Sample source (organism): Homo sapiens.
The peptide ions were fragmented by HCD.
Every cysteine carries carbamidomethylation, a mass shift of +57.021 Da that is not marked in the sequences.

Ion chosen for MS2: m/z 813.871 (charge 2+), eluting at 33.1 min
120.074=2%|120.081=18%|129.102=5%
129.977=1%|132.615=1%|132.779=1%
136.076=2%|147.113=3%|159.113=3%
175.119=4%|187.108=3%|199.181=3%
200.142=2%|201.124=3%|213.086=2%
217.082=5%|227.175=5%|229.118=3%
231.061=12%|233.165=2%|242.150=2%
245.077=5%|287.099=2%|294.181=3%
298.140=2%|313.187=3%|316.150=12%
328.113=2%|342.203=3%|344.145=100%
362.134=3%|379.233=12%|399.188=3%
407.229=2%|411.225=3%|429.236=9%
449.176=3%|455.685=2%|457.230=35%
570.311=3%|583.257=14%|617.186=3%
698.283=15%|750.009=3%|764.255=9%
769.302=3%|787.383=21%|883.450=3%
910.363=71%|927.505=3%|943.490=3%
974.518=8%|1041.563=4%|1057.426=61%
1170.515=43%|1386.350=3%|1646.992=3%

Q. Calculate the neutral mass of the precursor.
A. In daltons, 1625.727, from (m/z − 1.00728) × 2.

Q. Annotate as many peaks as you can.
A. immonium F 120.081 | y1-H2O 129.102 | y1 147.113 | int. LI-CO 199.181 | int. DL-CO 201.124 | int. PD 213.086 | int. LI 227.175 | int. DL 229.118 | b2 231.061 | y2 294.181 | a3 316.150 | int. PDD 328.113 | int. DLI 342.203 | b3 344.145 | a4 429.236 | y7++ 455.685 | b4 457.230 | b5 570.311 | y4 583.257 | int. PDDCE 617.186 | y5 698.283 | int. PDDCEF 764.255 | y7 910.363 | y8 1057.426 | y9 1170.515

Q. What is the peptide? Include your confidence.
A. {"DDLIIFPDDCEFK": 0.99}

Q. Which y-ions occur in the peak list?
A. y1, y2, y4, y5, y7, y8 and y9.

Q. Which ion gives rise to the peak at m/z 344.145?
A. Ion: b3. m/z: 344.145. Corresponds to the first 3 residues (DDL), charge 1+.

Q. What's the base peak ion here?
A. m/z 344.145 represents b3, namely the first 3 residues (DDL), charge 1+.

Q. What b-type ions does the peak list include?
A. b2, b3, b4 and b5.